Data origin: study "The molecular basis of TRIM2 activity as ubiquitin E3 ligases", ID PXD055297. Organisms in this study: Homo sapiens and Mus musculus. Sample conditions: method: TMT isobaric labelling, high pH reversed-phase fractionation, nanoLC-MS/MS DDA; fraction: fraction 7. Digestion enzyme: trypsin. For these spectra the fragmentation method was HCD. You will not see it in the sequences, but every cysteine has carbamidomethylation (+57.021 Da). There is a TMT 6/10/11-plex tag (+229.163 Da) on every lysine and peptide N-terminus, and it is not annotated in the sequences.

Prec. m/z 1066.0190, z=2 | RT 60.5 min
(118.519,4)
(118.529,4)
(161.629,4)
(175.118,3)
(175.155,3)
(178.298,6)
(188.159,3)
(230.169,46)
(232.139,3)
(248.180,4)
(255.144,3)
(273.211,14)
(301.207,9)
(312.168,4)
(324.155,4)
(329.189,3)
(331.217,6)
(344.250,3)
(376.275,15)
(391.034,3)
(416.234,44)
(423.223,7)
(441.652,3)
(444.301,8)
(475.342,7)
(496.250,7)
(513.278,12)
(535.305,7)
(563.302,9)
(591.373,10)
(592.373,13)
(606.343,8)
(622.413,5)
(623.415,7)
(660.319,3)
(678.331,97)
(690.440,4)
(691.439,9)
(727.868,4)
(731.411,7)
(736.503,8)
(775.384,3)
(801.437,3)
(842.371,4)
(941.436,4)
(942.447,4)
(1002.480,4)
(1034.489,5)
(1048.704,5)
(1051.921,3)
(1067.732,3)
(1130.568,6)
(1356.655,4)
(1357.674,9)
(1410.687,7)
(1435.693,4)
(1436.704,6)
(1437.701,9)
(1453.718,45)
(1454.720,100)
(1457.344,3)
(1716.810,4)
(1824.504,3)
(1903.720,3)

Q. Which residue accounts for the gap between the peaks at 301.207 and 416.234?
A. A gap of 115.027 fits aspartate (D), residue mass 115.027.

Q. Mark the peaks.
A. 175.118 y1 +R; 329.189 y3 +GP; 513.278 y5 +PS; 1130.568 y11; 1356.655 y13 +PE; 1453.718 y14 +P; 301.207 b1 +A; 416.234 b2 +D; 563.302 b3 +F; 678.331 b4 +D; 775.384 b5 +P; 255.144 y2-NH3; 312.168 y3-NH3; 496.250 y5-NH3; 942.447 y9-H2O; 1435.693 y14-H2O; 1436.704 y14-NH3; 660.319 b4-H2O; 273.211 a1; 535.305 a3; 324.155 internal PPE; 423.223 internal PPEV; 230.169 tag ion; 1437.701 y14-NH3 isotope

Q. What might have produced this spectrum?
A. ADFDPPEVACTSVPSGPR
Match confidence: very strong